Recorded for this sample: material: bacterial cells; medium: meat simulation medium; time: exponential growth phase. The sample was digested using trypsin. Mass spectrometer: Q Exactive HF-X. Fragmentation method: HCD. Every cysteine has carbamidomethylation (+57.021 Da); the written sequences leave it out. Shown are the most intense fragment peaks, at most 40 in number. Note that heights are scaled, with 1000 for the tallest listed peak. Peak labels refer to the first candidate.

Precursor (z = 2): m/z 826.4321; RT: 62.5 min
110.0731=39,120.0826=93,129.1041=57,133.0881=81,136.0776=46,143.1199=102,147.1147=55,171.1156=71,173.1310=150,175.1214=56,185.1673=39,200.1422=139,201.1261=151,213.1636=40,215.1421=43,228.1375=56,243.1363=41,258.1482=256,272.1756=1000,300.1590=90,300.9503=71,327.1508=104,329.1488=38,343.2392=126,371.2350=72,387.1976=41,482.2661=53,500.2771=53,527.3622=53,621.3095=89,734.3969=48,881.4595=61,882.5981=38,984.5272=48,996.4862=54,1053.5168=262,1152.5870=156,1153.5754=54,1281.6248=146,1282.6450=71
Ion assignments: 175.1214 is y1, 272.1756 is y2, 387.1976 is y3, 621.3095 is y5, 734.3969 is y6, 881.4595 is y7, 996.4862 is y8, 1053.5168 is y9, 1152.5870 is y10, 1281.6248 is y11, 201.1261 is b2, 258.1482 is b3, 371.2350 is b4, 500.2771 is b5, 482.2661 is b5-H2O, 173.1310 is a2, 343.2392 is a4, 143.1199 is int(LG-CO), 171.1156 is int(LG), 215.1421 is int(IE-CO), 243.1363 is int(IE), 300.1590 is int(GIE), 120.0826 is Imm-F
Top hit: SLGIEVGDFISFDPR
Reliability: 99%
Other contenders: none
Modified residues: none; Calculated monoisotopic mass: 1650.8253 Da; Mass error: +14.7 ppm; Share of listed intensity explained: 76%; Cleavages seen: 12 of 14; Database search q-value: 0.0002; Observed mass: 1650.850 Da; Stretches of unproven order: S1-L2, S11-F12